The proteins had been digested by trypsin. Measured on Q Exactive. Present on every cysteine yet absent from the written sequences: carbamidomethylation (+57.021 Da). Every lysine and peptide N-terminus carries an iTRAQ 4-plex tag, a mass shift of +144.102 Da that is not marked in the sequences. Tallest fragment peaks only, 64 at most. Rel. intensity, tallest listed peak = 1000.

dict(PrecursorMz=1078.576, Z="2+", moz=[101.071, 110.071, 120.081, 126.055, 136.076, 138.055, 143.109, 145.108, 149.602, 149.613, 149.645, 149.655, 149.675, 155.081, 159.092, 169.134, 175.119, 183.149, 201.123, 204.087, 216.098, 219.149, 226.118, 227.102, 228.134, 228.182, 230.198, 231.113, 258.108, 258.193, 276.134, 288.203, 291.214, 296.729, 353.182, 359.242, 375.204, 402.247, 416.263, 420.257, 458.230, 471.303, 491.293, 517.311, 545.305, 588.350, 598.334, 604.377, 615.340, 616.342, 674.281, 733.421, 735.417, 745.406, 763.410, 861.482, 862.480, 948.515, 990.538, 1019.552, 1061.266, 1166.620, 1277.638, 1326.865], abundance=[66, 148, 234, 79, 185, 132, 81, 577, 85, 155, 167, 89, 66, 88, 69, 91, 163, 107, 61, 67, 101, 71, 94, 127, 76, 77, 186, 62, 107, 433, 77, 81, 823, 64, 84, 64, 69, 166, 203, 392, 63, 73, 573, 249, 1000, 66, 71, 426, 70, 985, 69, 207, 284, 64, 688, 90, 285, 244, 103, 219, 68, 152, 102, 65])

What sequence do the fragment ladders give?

The precursor appears at m/z 1078.576 with charge 2+; its neutral mass is 2155.137 Da.

y-ion series, C-terminus onward, starting at 19.018 (water plus a proton):
y1 291.214: +272.196 = K(+144.10)
y2 420.257: +129.043 = E
y3 491.293: +71.036 = A
y4 604.377: +113.084 = L/I
y5 733.421: +129.044 = E
y6 861.482: +128.061 = Q
y7 948.515: +87.033 = S
y8 1019.552: +71.037 = A
y9 1166.620: +147.068 = F
From: last y ion; to: whole peptide (MH+); difference: 989.52 = a gap, not read here

b ions in order from the N-terminus, measured from a proton (1.007):
b1 258.193: +257.186 = L/I with the terminal +144.10
b2 359.242: +101.049 = T
b3 416.263: +57.021 = G
b4 545.305: +129.042 = E
b5 616.342: +71.037 = A
b6 763.410: +147.068 = F
b7 862.480: +99.070 = V
b8 990.538: +128.058 = Q

The sequence assigned to this spectrum is ITGEAFVQFASQELAEK, and its computed mass is 2155.140 Da. The ladders do not distinguish L from I.

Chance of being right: 0.99
Fragment assignments:
| m/z | ion |
|---|---|
| 291.214 | y_1 |
| 420.257 | y_2 |
| 491.293 | y_3 |
| 604.377 | y_4 |
| 733.421 | y_5 |
| 861.482 | y_6 |
| 948.515 | y_7 |
| 1019.552 | y_8 |
| 1166.620 | y_9 |
| 258.193 | b_1 |
| 359.242 | b_2 |
| 416.263 | b_3 |
| 545.305 | b_4 |
| 616.342 | b_5 |
| 763.410 | b_6 |
| 862.480 | b_7 |
| 990.538 | b_8 |
| 402.247 | y_2-H2O |
| 1277.638 | y_10-NH3 |
| 598.334 | b_5-H2O |
| 745.406 | b_6-H2O |
| 230.198 | a_1 |
| 517.311 | a_4 |
| 588.350 | a_5 |
| 735.417 | a_6 |
| 216.098 | internal SQ |
| 228.134 | internal VQ |
| 258.108 | internal QE |
| 276.134 | internal QF |
| 375.204 | internal FVQ |
| 101.071 | imm(Q) |
| 120.081 | imm(F) |
| 145.108 | cleaved tag |